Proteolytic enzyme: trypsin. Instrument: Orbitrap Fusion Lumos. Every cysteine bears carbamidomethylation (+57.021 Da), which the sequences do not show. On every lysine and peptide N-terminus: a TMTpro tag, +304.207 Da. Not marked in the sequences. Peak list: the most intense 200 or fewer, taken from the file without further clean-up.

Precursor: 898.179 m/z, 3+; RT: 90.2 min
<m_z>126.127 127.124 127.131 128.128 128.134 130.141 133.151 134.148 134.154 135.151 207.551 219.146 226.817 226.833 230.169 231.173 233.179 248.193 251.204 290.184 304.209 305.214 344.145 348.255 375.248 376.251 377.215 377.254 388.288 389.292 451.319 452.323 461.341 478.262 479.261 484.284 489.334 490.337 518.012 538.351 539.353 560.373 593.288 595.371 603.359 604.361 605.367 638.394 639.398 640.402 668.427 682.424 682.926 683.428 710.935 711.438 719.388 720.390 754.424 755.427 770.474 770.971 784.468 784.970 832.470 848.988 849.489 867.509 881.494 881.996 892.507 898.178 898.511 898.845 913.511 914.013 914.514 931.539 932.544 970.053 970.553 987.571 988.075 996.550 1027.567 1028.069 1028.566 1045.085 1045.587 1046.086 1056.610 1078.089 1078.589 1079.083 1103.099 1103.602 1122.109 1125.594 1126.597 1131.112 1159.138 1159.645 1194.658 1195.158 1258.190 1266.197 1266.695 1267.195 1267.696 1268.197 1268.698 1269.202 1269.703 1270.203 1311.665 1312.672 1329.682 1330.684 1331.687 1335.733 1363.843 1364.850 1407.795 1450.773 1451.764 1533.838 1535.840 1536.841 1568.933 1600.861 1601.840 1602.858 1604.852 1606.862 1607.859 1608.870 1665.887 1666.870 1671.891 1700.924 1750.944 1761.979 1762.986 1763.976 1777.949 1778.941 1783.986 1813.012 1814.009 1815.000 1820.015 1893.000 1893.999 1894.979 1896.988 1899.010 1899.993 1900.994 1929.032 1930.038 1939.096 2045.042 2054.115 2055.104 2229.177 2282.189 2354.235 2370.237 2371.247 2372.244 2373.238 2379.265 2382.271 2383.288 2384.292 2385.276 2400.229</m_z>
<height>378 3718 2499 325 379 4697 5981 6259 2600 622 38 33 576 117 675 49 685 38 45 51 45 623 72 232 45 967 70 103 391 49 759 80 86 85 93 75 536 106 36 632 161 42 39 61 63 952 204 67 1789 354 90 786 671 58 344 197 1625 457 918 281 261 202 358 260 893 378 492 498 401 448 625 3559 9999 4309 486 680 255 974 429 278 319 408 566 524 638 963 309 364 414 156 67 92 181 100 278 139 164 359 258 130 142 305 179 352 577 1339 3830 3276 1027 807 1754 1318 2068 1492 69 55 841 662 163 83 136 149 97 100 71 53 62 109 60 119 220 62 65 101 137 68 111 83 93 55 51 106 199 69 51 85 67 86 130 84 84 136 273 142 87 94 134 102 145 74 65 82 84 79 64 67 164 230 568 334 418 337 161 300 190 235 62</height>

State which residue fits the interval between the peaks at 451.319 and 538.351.
The residue mass of serine (S) is 87.032, which matches the gap of 87.032.

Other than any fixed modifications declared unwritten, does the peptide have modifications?
Nope.

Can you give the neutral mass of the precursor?
Mass (neutral) 2691.515 Da, computed as (m/z − 1.00728) × 3.

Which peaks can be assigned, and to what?
451.319 -> y1 +K | 538.351 -> y2 +S | 639.398 -> y3 +T | 754.424 -> y4 +D | 867.509 -> y5 +L | 996.550 -> y6 +E | 1125.594 -> y7 +E | 1329.682 -> y9 +GF | 1761.979 -> y10 +K | 881.494 -> y10++ | 987.571 -> y12++ +LV | 1045.085 -> y13++ +D | 1159.138 -> y15++ +ID | 376.251 -> b1 +A | 489.334 -> b2 +I | 604.361 -> b3 +D | 719.388 -> b4 +D | 832.470 -> b5 +L | 931.539 -> b6 +V | 1363.843 -> b7 +K | 682.424 -> b7++ | 710.935 -> b8++ +G | 784.468 -> b9++ +F | 848.988 -> b10++ +E | 913.511 -> b11++ +E | 1939.096 -> b12 +L | 970.053 -> b12++ | 2054.115 -> b13 +D | 1027.567 -> b13++ | 1078.089 -> b14++ +T | 1311.665 -> y9-H2O | 348.255 -> a1 | 461.341 -> a2 | 892.507 -> p-NH3+++ | 898.178 -> p+++ | 344.145 -> internal IDD | 305.214 -> whole tag | 126.127 -> reporter | 127.124 -> reporter | 127.131 -> reporter | 128.128 -> reporter | 128.134 -> reporter | 130.141 -> reporter | 133.151 -> reporter | 134.148 -> reporter | 134.154 -> reporter | 135.151 -> reporter | 377.254 -> b1 13C | 452.323 -> y1 13C | 490.337 -> b2 13C | 539.353 -> y2 13C | 605.367 -> b3 13C | 640.402 -> y3 13C | 682.926 -> b7++ 13C | 683.428 -> b7++ 13C2 | 711.438 -> b8++ 13C | 720.390 -> b4 13C | 755.427 -> y4 13C | 784.970 -> b9++ 13C | 849.489 -> b10++ 13C | 881.996 -> y10++ 13C | 898.511 -> p+++ 13C | 898.845 -> p+++ 13C2 | 914.013 -> b11++ 13C | 914.514 -> b11++ 13C2 | 932.544 -> b6 13C | 970.553 -> b12++ 13C | 988.075 -> y12++ 13C | 1028.069 -> b13++ 13C | 1028.566 -> b13++ 13C2 | 1045.587 -> y13++ 13C | 1046.086 -> y13++ 13C2 | 1078.589 -> b14++ 13C | 1079.083 -> b14++ 13C2 | 1126.597 -> y7 13C | 1159.645 -> y15++ 13C | 1312.672 -> y9-H2O 13C | 1330.684 -> y9 13C | 1331.687 -> y9 13C2 | 1364.850 -> b7 13C | 1762.986 -> y10 13C | 1763.976 -> y10 13C2 | 2055.104 -> b13 13C

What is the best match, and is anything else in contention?
#1 AIDDLVKGFEELDTSK - 99%